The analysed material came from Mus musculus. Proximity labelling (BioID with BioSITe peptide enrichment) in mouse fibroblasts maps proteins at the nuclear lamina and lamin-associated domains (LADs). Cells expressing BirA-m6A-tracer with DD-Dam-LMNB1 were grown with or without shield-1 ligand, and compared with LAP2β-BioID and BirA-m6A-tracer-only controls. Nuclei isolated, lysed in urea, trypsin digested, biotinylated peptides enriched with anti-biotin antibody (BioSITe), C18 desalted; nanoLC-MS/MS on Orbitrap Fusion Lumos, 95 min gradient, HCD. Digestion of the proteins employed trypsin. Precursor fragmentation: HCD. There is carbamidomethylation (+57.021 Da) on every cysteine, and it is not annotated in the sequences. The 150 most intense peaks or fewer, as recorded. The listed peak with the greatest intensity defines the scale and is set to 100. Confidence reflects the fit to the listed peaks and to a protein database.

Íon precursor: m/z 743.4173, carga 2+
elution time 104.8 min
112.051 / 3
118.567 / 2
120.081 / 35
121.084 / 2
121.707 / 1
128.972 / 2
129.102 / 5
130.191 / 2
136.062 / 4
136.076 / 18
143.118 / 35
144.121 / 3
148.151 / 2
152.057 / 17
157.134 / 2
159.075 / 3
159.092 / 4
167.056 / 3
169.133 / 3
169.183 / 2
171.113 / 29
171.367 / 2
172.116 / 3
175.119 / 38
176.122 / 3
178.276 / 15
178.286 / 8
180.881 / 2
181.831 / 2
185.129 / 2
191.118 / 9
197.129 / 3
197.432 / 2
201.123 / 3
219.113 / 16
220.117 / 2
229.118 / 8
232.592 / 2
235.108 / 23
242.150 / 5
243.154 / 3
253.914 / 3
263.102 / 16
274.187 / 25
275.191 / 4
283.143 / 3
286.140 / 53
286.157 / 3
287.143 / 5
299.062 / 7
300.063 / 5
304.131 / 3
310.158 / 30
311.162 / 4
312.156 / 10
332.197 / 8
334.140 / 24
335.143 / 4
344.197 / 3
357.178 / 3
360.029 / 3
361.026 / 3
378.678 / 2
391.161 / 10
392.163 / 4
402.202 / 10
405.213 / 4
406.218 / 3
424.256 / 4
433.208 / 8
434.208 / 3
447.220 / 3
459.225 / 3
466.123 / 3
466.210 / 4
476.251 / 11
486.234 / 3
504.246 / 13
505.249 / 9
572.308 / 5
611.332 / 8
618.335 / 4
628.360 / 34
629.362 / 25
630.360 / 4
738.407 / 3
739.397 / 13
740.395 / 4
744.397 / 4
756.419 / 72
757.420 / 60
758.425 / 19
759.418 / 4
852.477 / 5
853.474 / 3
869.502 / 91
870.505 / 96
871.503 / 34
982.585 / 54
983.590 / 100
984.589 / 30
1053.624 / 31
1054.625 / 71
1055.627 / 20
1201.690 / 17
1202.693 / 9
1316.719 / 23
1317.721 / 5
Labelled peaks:
y1: 175.119
y2: 274.187
y3: 628.360
y4: 756.419
y5: 869.502
y6: 982.585
y7: 1053.624
b2: 171.113
b3: 286.140
b4: 433.208
b5: 504.246
y3-NH3: 611.332
y4-H2O: 738.407
y4-NH3: 739.397
y5-NH3: 852.477
b5-H2O: 486.234
a2: 143.118
a4: 405.213
a5: 476.251
internal AL-CO: 157.134
internal AL: 185.129
internal FA-CO: 191.118
internal LD-CO: 201.123
internal FA: 219.113
internal LD: 229.118
internal DF-CO: 235.108
internal LQ: 242.150
internal DF: 263.102
internal FAL: 332.197
internal DFA: 334.140
internal LDFA: 447.220
F immonium: 120.081
F immonium iso1: 121.084
a2 iso1: 144.121
b2 iso1: 172.116
y1 iso1: 176.122
internal FA iso1: 220.117
y2 iso1: 275.191
b3 iso1: 287.143
internal DFA iso1: 335.143
b4 iso1: 434.208
y3 iso1: 629.362
y3 iso2: 630.360
y4-NH3 iso1: 740.395
y4 iso1: 757.420
y4 iso2: 758.425
y5-NH3 iso1: 853.474
y5 iso1: 870.505
y5 iso2: 871.503
First choice: GLDFALLQK[Biotin]VR [90%]
PTMs: biotinylation on K9; Formula: C68H112N18O17S; Theoretical neutral mass: 1484.8174 Da; Error: +1.8 ppm; Explained intensity: 64%; Cleavages seen: 9 of 10; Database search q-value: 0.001; Protein's organism: Mus musculus; Order not shown by the fragments: G1-L2